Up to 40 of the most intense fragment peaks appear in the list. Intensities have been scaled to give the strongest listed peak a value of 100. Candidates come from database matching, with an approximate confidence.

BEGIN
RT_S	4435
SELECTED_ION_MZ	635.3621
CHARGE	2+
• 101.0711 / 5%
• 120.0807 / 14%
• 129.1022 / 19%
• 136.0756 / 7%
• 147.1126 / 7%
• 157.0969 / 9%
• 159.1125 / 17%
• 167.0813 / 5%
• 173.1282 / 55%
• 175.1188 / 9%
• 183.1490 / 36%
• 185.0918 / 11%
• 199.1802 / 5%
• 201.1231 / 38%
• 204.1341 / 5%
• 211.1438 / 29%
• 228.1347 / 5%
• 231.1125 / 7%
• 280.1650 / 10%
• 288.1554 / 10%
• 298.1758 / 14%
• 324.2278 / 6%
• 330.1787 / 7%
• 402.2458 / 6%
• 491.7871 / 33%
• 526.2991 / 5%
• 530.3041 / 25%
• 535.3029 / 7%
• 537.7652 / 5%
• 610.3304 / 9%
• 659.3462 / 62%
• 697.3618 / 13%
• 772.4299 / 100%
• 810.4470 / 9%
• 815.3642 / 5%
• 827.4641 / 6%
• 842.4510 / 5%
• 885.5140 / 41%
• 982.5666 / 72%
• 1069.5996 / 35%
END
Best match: SLSPLLEQNIR (very high, 99%)
Error: +0.6 ppm
Explained intensity: 83%
Bonds covered: 8 of 10
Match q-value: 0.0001
From protein: Pyruvate dehydrogenase complex repressor (VC_2415, Q9KPF3)
Organism: Vibrio cholerae
Order not fixed by the main ion series: S1-L2, N9-I10
Marked peaks: immonium Q = 101.07, int(SP-28) = 157.10, int(SP-18) = 167.08, a2 = 173.13, y1 = 175.12, int(PL-28) = 183.15, int(SP) = 185.09, b2 = 201.12, int(PL) = 211.14, int(NI) = 228.13, int(LSP-18) = 280.17, b3 = 288.16, int(LSP) = 298.18, int(PLL) = 324.23, y5^2 = 330.18, y3 = 402.25, y8^2 = 491.79, y9-18^2 = 526.30, y4 = 530.30, y9^2 = 535.30, y5 = 659.35, y6 = 772.43, y7 = 885.51, y8 = 982.57, y9 = 1069.60

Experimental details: The analysed material came from Vibrio cholerae O1 biovar El Tor str. N16961. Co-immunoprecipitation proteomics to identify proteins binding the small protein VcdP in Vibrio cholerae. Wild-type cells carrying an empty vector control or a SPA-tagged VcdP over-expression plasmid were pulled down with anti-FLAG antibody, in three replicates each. Sample details: material: cell lysate immunoprecipitate; genotype: wild type with empty vector control; treatment: anti-FLAG pull-down; medium: LB; time: mid-log phase. For digestion, trypsin was used. Note that the data were acquired on Q Exactive Plus with HCD fragmentation.